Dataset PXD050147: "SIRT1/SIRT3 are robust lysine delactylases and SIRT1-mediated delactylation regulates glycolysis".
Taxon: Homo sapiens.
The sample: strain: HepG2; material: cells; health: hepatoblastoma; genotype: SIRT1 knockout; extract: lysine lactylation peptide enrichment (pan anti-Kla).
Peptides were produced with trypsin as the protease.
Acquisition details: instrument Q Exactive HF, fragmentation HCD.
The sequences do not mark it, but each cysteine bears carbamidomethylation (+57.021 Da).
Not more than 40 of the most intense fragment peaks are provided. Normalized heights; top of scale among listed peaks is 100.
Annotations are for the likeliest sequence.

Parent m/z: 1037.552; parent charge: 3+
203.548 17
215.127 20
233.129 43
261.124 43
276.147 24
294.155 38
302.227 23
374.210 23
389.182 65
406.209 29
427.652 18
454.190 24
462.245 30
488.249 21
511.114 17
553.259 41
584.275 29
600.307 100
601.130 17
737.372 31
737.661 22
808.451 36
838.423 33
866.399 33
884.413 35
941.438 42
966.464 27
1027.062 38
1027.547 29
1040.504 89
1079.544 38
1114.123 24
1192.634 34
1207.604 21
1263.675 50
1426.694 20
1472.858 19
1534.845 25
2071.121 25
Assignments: b3-H2O = 276.15; b3 = 294.16; y3 = 374.21; b4 = 454.19; b5 = 553.26; y5 = 600.31; y6 = 737.37; y7 = 838.42; b8-H2O = 866.40; b8 = 884.41; b9 = 941.44; y8 = 966.46; y19-H2O^2+ = 1027.06; y19-NH3^2+ = 1027.55; b10 = 1040.50; y9 = 1079.54; y21^2+ = 1114.12; y10 = 1192.63; y11 = 1263.68; y13 = 1534.85; y19 = 2071.12
ID: GVHCVMSLGVPGPATLAK[+72.0211]ALLQTHPEAQR
Estimated confidence: likely